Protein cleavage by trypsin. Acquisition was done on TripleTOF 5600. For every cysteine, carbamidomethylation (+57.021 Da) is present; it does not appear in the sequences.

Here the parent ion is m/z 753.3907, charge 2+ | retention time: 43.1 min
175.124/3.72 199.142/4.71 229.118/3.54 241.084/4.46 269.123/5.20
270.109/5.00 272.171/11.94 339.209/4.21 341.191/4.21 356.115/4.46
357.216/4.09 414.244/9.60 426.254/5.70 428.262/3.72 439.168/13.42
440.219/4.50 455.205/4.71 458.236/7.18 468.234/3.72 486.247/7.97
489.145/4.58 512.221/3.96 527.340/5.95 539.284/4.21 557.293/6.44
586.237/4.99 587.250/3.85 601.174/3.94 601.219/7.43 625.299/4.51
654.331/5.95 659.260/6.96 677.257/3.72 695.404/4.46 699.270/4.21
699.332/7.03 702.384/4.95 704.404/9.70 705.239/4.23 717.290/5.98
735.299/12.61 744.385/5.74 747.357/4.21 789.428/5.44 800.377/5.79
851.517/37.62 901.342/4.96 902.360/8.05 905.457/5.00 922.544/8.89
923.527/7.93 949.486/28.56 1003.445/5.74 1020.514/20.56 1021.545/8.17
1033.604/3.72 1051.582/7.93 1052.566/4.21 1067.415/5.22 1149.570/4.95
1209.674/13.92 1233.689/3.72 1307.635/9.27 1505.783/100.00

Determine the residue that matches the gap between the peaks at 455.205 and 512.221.
Here the gap is 57.016, a match for glycine (G) with its residue mass of 57.021.

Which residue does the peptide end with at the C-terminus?
R, arginine.

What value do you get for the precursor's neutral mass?
In daltons, 1504.767, from (m/z − 1.00728) × 2.

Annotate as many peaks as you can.
b2	199.142
b4-H2O	339.209
b4	357.216
y4-H3PO4	414.244
y3	455.205
y4	512.221
y5-H3PO4	527.340
b6-NH3	539.284
y5	625.299
y12++	654.331
prec-H3PO4++	704.404
prec-H2O++	744.385
y9-H3PO4	923.527
b11	1051.582
y10	1149.570
y12-H3PO4	1209.674
b13-H3PO4	1233.689
y12	1307.635
prec	1505.783

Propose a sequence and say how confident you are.
VVGTQAPVELGS(ph)LR
Certainty: 0.99

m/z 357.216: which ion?
m/z 357.216 is labelled b4, which refers to the first 4 residues (VVGT), charge 1+.

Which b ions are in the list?
b2, b4 and b11.

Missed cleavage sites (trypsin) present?
No, none.

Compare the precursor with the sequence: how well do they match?
We calculate m/z 753.3898, so the error is +1.2 ppm.